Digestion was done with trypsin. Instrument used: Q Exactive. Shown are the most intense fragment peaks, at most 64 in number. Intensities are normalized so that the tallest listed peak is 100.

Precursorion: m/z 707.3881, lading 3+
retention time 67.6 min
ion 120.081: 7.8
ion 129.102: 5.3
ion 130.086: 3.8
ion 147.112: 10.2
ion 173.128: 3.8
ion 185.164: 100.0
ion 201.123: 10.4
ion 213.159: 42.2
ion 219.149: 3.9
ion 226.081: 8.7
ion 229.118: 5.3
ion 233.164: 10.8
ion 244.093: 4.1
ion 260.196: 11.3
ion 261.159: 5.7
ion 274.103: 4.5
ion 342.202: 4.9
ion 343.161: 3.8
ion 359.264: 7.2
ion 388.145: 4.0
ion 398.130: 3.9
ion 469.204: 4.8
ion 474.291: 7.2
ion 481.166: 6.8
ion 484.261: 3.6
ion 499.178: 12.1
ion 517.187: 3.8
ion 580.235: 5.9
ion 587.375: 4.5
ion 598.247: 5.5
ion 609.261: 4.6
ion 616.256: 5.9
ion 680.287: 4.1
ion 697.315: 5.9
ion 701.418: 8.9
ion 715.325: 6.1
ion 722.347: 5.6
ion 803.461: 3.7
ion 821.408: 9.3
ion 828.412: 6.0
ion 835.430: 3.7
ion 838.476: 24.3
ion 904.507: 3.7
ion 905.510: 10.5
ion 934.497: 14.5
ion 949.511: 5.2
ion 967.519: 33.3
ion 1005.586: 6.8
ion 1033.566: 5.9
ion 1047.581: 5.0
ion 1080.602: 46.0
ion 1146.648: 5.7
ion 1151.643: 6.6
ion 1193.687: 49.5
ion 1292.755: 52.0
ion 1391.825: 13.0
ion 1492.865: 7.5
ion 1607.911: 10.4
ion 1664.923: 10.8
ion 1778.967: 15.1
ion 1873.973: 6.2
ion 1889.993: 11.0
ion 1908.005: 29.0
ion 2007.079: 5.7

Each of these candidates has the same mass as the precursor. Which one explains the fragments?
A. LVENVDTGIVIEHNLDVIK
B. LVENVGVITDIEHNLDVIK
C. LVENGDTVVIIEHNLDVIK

Answer: C
Matching the b and y ions to the spectrum gives 18 for A, 16 for B and 22 for C.

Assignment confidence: 99%
Fragment matches:
y1: 147.112
y2: 260.196
y3: 359.264
y4: 474.291
y5: 587.375
y6: 701.418
y7: 838.476
y8: 967.519
y8²⁺: 484.261
y9: 1080.602
y10: 1193.687
y11: 1292.755
y12: 1391.825
y13: 1492.865
y14: 1607.911
y15: 1664.923
y16: 1778.967
y17: 1908.005
y18: 2007.079
b2: 213.159
b3: 342.202
b8: 828.412
y1-H2O: 129.102
y1-NH3: 130.086
y8-H2O: 949.511
y17-H2O: 1889.993
a2: 185.164
internal-TV-CO: 173.128
internal-TV: 201.123
internal-EN-H2O: 226.081
internal-VE: 229.118
internal-EN: 244.093
internal-GDT: 274.103
internal-VEN: 343.161
internal-NGDT: 388.145